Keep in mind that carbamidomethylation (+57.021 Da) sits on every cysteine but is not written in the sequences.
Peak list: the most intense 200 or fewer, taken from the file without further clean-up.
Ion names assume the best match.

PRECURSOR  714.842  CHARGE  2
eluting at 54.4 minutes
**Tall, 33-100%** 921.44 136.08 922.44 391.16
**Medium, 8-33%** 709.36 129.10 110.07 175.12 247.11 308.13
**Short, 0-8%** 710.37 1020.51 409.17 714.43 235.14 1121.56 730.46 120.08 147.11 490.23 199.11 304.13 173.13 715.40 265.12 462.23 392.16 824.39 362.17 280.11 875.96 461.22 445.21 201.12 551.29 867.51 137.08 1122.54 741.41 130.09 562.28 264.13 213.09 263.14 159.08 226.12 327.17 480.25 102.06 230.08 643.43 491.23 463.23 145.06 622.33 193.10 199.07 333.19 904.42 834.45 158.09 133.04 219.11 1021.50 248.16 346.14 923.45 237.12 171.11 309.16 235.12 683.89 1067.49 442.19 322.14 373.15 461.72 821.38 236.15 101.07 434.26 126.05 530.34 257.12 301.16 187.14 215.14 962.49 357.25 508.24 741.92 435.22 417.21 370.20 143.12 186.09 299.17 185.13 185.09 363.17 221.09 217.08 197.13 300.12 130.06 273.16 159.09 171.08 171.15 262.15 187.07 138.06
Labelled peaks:
- 175.12: y_1
- 262.15: y_2
- 333.19: y_3
- 480.25: y_4
- 551.29: y_5
- 622.33: y_6
- 709.36: y_7
- 824.39: y_8
- 921.44: y_9
- 461.22: y_9^2
- 1020.51: y_10
- 1121.56: y_11
- 145.06: b_2
- 308.13: b_3
- 409.17: b_4
- 508.24: b_5
- 158.09: y_1-NH3
- 463.23: y_4-NH3
- 904.42: y_9-NH3
- 391.16: b_4-H2O
- 490.23: b_5-H2O
- 159.08: int SA
- 173.13: int TV-CO
- 185.09: int PD-CO
- 193.10: int GY-CO
- 197.13: int VP
- 201.12: int TV
- 213.09: int PD
- 221.09: int GY
- 237.12: int YT-CO
- 247.11: int YT-H2O
- 265.12: int YT
- 300.12: int PDS
- 304.13: int GYT-H2O
- 322.14: int GYT
- 442.19: int PDSAA
- 120.08: imm F
- 136.08: imm Y
- 137.08: imm Y+i
- 392.16: b_4-H2O+i
- 461.72: y_9^2+i
- 491.23: b_5-H2O+i
- 710.37: y_7+i
- 922.44: y_9+i
- 923.45: y_9+2i
- 1021.50: y_10+i
Peptide call: SGYTVPDSAAFASR
Chance of being right: 99%
Molecular formula: C62H93N17O22
Matched intensity: 70%
Protein match: Histidine kinase/HSP90-like ATPase domain-containing protein (DPMN_005153, A0A9D4MS56)
Protein positions: 725-738
Neutral mass: 1427.669 Da
Order not fixed by the main ion series: S1-G2

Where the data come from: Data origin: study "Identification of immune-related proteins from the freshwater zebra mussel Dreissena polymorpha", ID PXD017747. The biological material was derived from Dreissena polymorpha. Cleavage enzyme: trypsin. Recorded on Q Exactive HF.